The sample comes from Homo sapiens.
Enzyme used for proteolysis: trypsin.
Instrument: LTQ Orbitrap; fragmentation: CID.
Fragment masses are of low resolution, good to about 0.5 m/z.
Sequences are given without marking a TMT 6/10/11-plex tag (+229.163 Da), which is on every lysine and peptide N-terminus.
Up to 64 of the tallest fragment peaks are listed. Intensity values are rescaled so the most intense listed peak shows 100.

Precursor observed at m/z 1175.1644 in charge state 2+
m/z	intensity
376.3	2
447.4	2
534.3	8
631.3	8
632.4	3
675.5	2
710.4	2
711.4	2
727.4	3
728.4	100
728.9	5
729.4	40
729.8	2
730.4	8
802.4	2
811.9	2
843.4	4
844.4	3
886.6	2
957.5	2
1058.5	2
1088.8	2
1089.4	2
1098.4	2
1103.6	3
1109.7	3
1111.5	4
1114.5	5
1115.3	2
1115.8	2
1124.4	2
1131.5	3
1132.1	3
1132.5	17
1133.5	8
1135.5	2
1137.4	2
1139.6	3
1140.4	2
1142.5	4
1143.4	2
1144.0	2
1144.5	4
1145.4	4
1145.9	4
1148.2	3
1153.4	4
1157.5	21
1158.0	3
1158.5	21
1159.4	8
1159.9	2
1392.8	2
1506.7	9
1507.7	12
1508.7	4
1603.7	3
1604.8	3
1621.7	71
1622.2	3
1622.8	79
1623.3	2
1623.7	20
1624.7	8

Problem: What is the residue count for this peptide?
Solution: The peptide has 16 residues.

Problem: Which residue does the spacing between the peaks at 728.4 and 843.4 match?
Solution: gap=115.0; residue=aspartate (D); residue mass=115.0

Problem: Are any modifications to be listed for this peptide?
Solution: No, there is none to report.

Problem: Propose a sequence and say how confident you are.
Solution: LKGEATVSFDDPPSAK, probability 99%

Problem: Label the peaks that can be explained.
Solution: y1 = 376.3, y3 = 534.3, y4 = 631.3, y4+i = 632.4, y5-H2O = 710.4, y5-NH3 = 711.4, y5 = 728.4, y6 = 843.4, y6+i = 844.4, b4 = 886.6, b5 = 957.5, b6 = 1058.5, b7-H2O = 1139.6, b7-H2O+i = 1140.4, b7 = 1157.5, y11 = 1392.8, b10 = 1506.7, b11-NH3 = 1604.8, b11 = 1621.7